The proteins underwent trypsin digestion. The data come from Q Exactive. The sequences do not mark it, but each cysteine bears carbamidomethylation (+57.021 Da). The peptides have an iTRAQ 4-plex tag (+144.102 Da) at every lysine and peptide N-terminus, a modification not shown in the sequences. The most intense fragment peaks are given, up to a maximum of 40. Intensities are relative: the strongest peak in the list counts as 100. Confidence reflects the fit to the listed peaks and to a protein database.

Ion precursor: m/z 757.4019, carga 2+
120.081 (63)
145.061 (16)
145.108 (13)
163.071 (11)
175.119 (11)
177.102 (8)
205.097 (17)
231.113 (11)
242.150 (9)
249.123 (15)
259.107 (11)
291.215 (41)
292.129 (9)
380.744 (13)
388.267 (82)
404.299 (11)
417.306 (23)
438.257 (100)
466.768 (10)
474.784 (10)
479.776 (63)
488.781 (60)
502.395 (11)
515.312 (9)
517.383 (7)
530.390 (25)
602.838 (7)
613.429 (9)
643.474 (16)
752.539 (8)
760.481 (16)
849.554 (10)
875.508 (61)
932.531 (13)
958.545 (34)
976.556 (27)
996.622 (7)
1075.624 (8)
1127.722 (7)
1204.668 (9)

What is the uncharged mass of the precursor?
Taking the proton mass 1.00728 off the m/z and then multiplying by 2 gives 1512.789 Da.

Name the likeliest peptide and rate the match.
* KITEDTVEFGS (99%)

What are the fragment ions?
{"b5²⁺": 438.257, "b6-H2O²⁺": 479.776, "imm. F": 120.081, "b5": 875.508, "b6²⁺": 488.781, "b6-H2O": 958.545, "b6": 976.556, "b2": 530.390, "b1": 417.306, "int. FG": 205.097, "b4": 760.481, "y2-H2O": 145.061, "intact tag": 145.108, "y2": 163.071, "a2": 502.395, "b8": 1204.668, "y3-H2O": 292.129, "b3-H2O": 613.429, "int. FG-CO": 177.102, "b7": 1075.624, "b8²⁺": 602.838}